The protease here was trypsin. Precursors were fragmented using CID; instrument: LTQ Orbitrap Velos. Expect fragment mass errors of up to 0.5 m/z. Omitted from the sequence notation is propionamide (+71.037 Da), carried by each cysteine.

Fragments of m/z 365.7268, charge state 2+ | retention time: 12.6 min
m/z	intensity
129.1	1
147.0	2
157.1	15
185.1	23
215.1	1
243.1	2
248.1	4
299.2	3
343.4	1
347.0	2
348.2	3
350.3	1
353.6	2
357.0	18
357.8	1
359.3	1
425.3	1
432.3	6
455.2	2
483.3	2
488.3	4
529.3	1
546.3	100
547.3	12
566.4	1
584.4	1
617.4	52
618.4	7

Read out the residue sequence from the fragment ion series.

Precursor m/z 365.7268, charge 2+, neutral mass 729.439 Da.

Series: y; read from: C-terminus; start: water plus a proton (19.018):
y1 147.0: +128.0 = K/Q
y2 248.1: +101.1 = T
y4 432.3: +184.2 = tentatively A + L/I, or P + S, order unknown
y5 546.3: +114.0 = N
y6 617.4: +71.1 = A
Taking the last y ion from MH+ leaves 113.0 = L/I

The b series goes from the N-terminus, and its starting value is a proton (1.007):
b2 185.1: +184.1 = tentatively A + L/I, or P + S, order unknown
b3 299.2: +114.1 = N
b5 483.3: +184.1 = tentatively A + L/I, or P + S, order unknown
Remaining mass between the last b ion and MH+ - H2O: 229.1 = tentatively D + N, or K/Q + T, order unknown

Partial sequence: LAN{184.1}T(K/Q). L stands for leucine or isoleucine, which have the same mass.

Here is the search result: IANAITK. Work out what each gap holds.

The gap of 184.1 is AI, calculated 184.121.
Its calculated mass is 729.438 Da, and the precursor gives 729.439.

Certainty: almost certain
Fragment annotation:
mz,ion
546.3,y5
617.4,y6
185.1,b2
357.0,parent-H2O++
157.1,a2
547.3,y5 M+1
618.4,y6 M+1
432.3,y4
248.1,y2
299.2,b3
147.0,y1
483.3,b5